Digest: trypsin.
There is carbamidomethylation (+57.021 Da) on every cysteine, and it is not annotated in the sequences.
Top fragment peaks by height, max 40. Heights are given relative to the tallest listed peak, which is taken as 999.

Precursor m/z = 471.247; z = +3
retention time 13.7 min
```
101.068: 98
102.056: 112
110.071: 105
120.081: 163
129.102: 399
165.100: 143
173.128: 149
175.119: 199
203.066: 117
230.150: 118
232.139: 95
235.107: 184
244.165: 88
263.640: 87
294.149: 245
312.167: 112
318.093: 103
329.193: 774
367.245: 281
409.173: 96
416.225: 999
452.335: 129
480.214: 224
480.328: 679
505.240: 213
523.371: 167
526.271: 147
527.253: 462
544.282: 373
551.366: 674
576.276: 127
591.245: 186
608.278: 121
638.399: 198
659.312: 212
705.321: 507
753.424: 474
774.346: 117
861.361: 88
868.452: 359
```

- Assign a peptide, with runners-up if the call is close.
    RPLLASDDQSPGR: near certain

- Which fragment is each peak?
  165.100 = y(3)++, 175.119 = y(1), 203.066 = int. SD, 232.139 = y(2), 263.640 = y(5)-H2O++, 312.167 = y(3)-NH3, 318.093 = int. SDD, 329.193 = y(3), 367.245 = b(3), 416.225 = y(4), 452.335 = a(4), 480.328 = b(4), 523.371 = a(5), 526.271 = y(5)-H2O, 527.253 = y(5)-NH3, 544.282 = y(5), 551.366 = b(5), 638.399 = b(6), 659.312 = y(6), 753.424 = b(7), 861.361 = y(8), 868.452 = b(8)
Probable co-eluting peptide: KFNDAEVQADM[+15.9949]K, charge 3, m/z 471.22; its peaks: 294.149 = y(2), 409.173 = y(3), 480.214 = y(4), 505.240 = b(4), 576.276 = b(5), 705.321 = b(6)